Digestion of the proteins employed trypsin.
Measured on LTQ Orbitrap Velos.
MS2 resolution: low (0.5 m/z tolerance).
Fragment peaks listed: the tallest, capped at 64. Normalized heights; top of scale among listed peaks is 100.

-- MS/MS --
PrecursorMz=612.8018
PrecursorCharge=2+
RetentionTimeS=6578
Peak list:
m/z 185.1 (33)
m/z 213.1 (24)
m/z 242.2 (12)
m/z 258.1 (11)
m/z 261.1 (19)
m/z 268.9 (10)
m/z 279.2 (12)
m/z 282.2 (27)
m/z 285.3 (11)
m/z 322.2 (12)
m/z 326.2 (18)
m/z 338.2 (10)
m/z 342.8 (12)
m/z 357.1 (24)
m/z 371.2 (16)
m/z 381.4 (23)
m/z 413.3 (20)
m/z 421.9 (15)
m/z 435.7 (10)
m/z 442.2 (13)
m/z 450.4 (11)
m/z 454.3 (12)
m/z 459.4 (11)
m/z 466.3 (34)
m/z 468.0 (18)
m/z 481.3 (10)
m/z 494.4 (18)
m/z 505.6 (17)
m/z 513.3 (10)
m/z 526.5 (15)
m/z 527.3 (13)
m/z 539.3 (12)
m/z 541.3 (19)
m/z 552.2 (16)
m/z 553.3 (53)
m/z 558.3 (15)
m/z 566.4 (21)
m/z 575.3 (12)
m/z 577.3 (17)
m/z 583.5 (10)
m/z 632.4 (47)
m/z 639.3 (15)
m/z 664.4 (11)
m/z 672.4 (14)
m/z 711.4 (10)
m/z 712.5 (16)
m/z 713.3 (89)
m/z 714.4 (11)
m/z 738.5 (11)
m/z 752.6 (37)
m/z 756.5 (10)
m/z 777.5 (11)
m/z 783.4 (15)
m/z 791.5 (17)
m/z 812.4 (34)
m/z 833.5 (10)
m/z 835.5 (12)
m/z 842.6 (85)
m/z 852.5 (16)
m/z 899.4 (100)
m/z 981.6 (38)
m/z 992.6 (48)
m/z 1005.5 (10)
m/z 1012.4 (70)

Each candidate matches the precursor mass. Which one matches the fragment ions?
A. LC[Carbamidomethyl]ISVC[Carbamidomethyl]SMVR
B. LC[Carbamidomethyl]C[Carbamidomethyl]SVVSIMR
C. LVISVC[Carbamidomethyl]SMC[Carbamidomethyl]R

Option C, LVISVC[Carbamidomethyl]SMC[Carbamidomethyl]R. Matched b and y ion counts: 1 for A, 1 for B and 12 for C.

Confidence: 0.99
Ions assigned: 466.3: y3; 553.3: y4; 713.3: y5; 812.4: y6; 899.4: y7; 450.4: y7^2; 1012.4: y8; 213.1: b2; 326.2: b3; 413.3: b4; 672.4: b6; 494.4: b5-18; 185.1: a2; 714.4: y5 M+1